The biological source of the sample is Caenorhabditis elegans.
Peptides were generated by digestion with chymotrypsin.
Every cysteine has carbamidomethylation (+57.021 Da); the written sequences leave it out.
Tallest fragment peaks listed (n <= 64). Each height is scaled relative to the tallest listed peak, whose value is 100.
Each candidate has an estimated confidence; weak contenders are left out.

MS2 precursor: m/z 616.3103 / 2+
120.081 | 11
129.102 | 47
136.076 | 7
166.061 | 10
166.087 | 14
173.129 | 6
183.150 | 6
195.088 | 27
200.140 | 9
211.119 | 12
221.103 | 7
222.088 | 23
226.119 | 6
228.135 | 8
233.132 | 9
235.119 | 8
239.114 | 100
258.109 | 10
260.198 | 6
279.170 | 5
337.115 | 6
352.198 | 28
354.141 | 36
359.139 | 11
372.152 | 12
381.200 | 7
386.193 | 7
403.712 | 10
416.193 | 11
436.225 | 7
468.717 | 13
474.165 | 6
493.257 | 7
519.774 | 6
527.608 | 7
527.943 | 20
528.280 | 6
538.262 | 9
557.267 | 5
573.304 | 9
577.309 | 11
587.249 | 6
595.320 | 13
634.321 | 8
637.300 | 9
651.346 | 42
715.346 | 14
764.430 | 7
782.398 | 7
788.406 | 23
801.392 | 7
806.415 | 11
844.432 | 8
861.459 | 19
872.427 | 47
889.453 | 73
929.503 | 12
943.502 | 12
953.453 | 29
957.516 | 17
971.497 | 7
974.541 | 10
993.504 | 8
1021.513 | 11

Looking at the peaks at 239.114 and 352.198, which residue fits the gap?
Between the peaks lies a gap of 113.084, matching leucine or isoleucine (L/I), for which the residue mass is 113.084.

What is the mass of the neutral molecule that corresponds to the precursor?
Computed: 1230.606 Da. Method: (m/z − 1.00728) × 2.

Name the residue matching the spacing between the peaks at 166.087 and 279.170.
Peak-to-peak difference 113.083; matches leucine or isoleucine (L/I), residue mass 113.084.

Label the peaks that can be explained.
166.087: y1 +F
279.170: y2 +I
637.300: y5 +PNM(ox)
993.504: y8 +LKD
239.114: b2 +TH
352.198: b3 +L
595.320: b5 +KD
806.415: b7 +PN
403.712: b7 2+
953.453: b8 +M(ox)
573.304: y5-CH4SO
929.503: y8-CH4SO
221.103: b2-H2O
577.309: b5-H2O
788.406: b7-H2O
889.453: b8-CH4SO
468.717: b8-NH3 2+
211.119: a2
359.139: internal PNM(ox)
474.165: internal DPNM(ox)
120.081: Imm-F

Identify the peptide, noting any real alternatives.
* THLKDPNM(ox)IF, 0.99

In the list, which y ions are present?
y1, y2, y5 and y8.